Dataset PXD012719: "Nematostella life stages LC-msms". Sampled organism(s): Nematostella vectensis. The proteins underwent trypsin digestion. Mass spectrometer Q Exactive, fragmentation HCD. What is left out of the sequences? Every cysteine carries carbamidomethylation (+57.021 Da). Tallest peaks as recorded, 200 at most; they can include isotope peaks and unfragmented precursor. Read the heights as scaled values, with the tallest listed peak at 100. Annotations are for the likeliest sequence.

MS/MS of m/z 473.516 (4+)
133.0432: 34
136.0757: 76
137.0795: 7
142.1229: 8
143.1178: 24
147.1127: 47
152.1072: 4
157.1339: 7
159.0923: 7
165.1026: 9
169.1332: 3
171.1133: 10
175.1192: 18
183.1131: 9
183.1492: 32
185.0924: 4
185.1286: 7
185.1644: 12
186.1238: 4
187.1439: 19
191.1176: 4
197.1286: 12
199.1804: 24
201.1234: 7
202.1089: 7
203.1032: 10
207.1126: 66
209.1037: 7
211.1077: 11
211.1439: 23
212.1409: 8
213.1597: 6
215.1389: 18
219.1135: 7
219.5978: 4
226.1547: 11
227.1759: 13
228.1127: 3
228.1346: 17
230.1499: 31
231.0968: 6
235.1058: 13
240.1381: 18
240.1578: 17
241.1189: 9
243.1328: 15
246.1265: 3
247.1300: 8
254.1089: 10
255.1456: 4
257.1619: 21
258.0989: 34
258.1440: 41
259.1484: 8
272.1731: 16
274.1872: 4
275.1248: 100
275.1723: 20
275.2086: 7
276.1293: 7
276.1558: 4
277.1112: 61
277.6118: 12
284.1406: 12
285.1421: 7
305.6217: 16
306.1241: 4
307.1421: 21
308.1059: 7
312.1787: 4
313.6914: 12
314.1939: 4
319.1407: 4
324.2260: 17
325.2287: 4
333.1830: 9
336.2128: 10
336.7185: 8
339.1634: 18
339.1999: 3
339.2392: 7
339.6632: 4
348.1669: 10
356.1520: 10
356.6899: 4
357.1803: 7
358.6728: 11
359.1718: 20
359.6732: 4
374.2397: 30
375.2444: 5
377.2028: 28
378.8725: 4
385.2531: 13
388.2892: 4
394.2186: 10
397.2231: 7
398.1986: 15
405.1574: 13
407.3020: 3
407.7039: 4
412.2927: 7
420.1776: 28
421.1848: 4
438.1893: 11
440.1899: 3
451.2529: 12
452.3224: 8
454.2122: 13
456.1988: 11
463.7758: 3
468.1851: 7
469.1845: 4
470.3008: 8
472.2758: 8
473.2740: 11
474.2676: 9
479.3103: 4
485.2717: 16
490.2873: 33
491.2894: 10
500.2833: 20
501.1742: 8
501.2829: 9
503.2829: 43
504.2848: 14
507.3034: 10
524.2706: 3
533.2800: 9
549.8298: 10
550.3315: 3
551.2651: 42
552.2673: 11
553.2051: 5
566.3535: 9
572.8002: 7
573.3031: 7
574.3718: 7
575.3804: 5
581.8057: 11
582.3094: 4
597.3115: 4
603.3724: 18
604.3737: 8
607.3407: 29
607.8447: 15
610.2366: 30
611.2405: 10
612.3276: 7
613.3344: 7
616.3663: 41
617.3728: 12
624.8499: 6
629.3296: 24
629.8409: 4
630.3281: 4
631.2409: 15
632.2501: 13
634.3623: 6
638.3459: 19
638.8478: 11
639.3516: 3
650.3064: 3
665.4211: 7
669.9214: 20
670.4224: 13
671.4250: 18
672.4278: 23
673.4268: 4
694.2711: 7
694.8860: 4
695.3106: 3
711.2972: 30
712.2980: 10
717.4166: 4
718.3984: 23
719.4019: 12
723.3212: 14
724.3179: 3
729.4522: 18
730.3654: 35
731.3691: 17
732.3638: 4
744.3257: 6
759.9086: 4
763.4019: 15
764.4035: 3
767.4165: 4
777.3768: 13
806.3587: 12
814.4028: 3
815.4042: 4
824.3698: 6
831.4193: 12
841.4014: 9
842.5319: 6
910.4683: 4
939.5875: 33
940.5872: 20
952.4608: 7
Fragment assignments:
y1 +K 147.1127
y2 +Q 275.1723
y3 +V 374.2397
y4 +E 503.2829
y5 +L 616.3663
y6 +L 729.4522
y7 +L 842.5319
y8 +P 939.5875
y8^2 470.3008
y12^2 669.9214
b2 +HH 275.1248
b3 +Y 438.1893
b3^2 219.5978
b4^2 +N(+0.98) 277.1112
b5 +G 610.2366
b5^2 305.6217
b6 +I 723.3212
b7 +T 824.3698
b8 +K 952.4608
b10^2 +PL 581.8057
b11^2 +L 638.3459
b12^2 +L 694.8860
y2-18 257.1619
y2-17 258.1440
y4-18 485.2717
b3-18 420.1776
b7-18 806.3587
b10-18^2 572.8002
a2 247.1300
internal PLL 324.2260
internal KPL 339.2392
internal KPLL 452.3224
internal PLLLE 566.3535
internal PLLLEV 665.4211
imm Y 136.0757
imm Y M+1 137.0795
y2-17 M+1 259.1484
b2 M+1 276.1293
b4^2 M+1 277.6118
b5^2 M+1 306.1241
internal PLL M+1 325.2287
y3 M+1 375.2444
b3-18 M+1 421.1848
y4 M+1 504.2848
b10-18^2 M+1 573.3031
b10^2 M+1 582.3094
b5 M+1 611.2405
y5 M+1 617.3728
b11^2 M+1 638.8478
b11^2 M+2 639.3516
y12^2 M+1 670.4224
b6 M+1 724.3179
y8 M+1 940.5872
Suggested sequence: HHYN(+0.98)GITKPLLLEVQK
Assignment confidence: 99%
PTMs: deamidation on N4
Molecular formula: C87H139N23O24
Monoisotopic mass: 1890.0363 Da
Explained intensity: 37%
Protein match: Acid phosphatase (NEMVEDRAFT_v1g239170, A7RLP2)
Observed mass: 1890.035 Da
Order taken from the database: none